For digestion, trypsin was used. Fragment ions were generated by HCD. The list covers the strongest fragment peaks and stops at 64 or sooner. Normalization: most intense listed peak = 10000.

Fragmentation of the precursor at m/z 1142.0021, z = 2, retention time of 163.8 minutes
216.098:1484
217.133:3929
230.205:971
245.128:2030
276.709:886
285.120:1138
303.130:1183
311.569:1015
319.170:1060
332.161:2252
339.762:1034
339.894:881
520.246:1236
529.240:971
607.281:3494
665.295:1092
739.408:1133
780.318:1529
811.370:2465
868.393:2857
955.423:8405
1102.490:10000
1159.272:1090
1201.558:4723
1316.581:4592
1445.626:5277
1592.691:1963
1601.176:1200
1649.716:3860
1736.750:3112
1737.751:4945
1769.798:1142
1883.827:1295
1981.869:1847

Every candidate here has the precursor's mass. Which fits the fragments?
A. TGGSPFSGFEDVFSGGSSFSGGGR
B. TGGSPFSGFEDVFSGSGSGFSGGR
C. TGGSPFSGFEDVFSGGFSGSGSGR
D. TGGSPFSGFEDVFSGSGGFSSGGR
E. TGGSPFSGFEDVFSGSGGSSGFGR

It is C, TGGSPFSGFEDVFSGGFSGSGSGR. b and y ions that find a matching peak: 13 for A, 13 for B, 16 for C, 13 for D and 13 for E.

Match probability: 99%
Peak labels:
y3+ 319.170
y6+ 520.246
y7+ 607.281
y9+ 811.370
y10+ 868.393
y11+ 955.423
y12+ 1102.490
y13+ 1201.558
y14+ 1316.581
y15+ 1445.626
y16+ 1592.691
y17+ 1649.716
y18+ 1736.750
y19+ 1883.827
b3+ 216.098
b4+ 303.130
b4-H2O+ 285.120
b6-H2O+ 529.240
int. PF-CO 217.133
int. PF 245.128
int. SPF 332.161
int. PFSGFE 665.295
y18+ M+1 1737.751